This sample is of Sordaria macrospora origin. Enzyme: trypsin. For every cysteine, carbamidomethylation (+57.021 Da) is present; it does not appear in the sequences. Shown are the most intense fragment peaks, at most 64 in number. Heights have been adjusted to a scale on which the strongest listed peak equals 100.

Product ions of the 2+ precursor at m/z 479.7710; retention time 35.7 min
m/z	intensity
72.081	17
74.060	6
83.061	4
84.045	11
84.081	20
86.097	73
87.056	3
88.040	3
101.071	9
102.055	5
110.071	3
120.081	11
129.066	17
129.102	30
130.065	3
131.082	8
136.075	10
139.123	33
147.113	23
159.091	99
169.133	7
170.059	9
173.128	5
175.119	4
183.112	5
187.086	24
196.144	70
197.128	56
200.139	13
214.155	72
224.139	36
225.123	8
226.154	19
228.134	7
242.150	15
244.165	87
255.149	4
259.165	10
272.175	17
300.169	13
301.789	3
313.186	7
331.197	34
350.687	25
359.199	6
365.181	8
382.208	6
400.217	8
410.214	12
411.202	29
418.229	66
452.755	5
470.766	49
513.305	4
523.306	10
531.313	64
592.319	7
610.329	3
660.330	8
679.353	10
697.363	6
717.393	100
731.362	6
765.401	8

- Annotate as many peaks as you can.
  147.113 y1 | 244.165 y2 | 331.197 y3 | 418.229 y4 | 531.313 y5 | 717.393 y6 | 359.199 y6++ | 242.150 b2 | 129.102 y1-H2O | 226.154 y2-H2O | 313.186 y3-H2O | 400.217 y4-H2O | 513.305 y5-H2O | 350.687 y6-NH3++ | 224.139 b2-H2O | 225.123 b2-NH3 | 410.214 b3-H2O | 411.202 b3-NH3 | 523.306 b4-H2O | 610.329 b5-H2O | 697.363 b6-H2O | 101.071 a1 | 214.155 a2 | 470.766 precursor-H2O++ | 272.175 int(IW-CO) | 300.169 int(IW) | 84.045 imm(Q-NH3) | 84.081 imm(K-NH3) | 86.097 imm(L/I) | 159.091 imm(W)

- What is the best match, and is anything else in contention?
  QIWLSSPK
Estimated confidence: very strong
Alternatives: n/a

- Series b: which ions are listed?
  b2.

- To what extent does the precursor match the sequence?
  Theoretical m/z 479.7715; mass error -1.0 ppm.

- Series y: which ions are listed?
  y1, y2, y3, y4, y5 and y6.